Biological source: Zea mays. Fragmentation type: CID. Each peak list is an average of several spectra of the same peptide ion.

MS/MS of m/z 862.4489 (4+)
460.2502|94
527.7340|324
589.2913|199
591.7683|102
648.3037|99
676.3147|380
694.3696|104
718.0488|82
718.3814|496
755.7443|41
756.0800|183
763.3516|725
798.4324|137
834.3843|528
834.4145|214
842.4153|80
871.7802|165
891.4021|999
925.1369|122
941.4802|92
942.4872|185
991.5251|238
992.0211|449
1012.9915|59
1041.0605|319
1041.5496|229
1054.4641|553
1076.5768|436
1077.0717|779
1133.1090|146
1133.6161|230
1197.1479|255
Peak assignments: 460.2502 is y4+ | 589.2913 is y5+ +E | 676.3147 is y6+ +S | 763.3516 is y7+ +S | 834.3843 is y8+ +A | 891.4021 is y9+ +G | 1054.4641 is y10+ +Y | 527.7340 is y10++ | 591.7683 is y11++ +Q | 648.3037 is y12++ +L | 1133.6161 is b11+ | 991.5251 is b19++ | 1041.0605 is b20++ +V | 694.3696 is b20+++ | 1076.5768 is b21++ +A | 718.0488 is b21+++ | 1133.1090 is b22++ +L | 755.7443 is b22+++ | 1197.1479 is b23++ +Q | 798.4324 is b23+++ | 871.7802 is b25+++ +YG | 942.4872 is y18-H2O++ | 992.0211 is b19++ isotope | 1041.5496 is b20++ isotope | 1077.0717 is b21++ isotope
Assignment: ILGVHIM(ox)APNAGEIIHEAVVALQYGASSEDVAR
Est. probability: 0.90
Modified residues: oxidation on M7; Calculated monoisotopic mass: 3445.7664 Da; Intensity explained: 86%